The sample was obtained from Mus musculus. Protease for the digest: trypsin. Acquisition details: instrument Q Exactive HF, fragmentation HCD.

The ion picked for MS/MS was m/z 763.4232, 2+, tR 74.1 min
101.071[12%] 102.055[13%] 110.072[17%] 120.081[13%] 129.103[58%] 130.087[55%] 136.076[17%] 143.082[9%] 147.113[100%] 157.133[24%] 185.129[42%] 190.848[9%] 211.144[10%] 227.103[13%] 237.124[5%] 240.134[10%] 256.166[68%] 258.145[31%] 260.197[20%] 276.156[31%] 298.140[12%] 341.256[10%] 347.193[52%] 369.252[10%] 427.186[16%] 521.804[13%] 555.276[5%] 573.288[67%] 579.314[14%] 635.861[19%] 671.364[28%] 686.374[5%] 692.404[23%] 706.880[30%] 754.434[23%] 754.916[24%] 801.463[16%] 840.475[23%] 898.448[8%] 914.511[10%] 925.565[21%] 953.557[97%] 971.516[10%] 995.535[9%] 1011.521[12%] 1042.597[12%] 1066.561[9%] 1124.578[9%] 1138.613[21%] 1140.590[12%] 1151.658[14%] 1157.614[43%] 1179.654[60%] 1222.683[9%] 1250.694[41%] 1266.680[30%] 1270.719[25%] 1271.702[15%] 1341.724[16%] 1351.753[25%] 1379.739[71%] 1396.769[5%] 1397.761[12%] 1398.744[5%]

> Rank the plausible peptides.
IAALWRELPEAEK (confidence 99%)

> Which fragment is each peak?
102.06 = Imm-E; 129.10 = y1-18; 130.09 = y1-17; 147.11 = y1; 157.13 = a2; 185.13 = b2; 211.14 = internal LP; 227.10 = internal PE; 256.17 = b3; 258.15 = y2-18; 276.16 = y2; 298.14 = internal PEA; 341.26 = a4; 347.19 = y3; 369.25 = b4; 427.19 = internal PEAE; 555.28 = y5-18; 573.29 = y5; 671.36 = y11^2+; 686.37 = y6; 706.88 = y12^2+; 754.92 = precursor-17^2+; 840.48 = b7; 925.57 = a8; 953.56 = b8; 971.52 = y8; 1151.66 = a10; 1179.65 = b10; 1250.69 = b11; 1341.72 = y11; 1379.74 = b12
Further peaks fit a co-eluting peptide: AALLDQIREGAQLK (2+, m/z 763.44): 143.08 = b2; 260.20 = y2; 801.46 = y7; 1042.60 = y9; 1266.68 = b12; 1270.72 = y11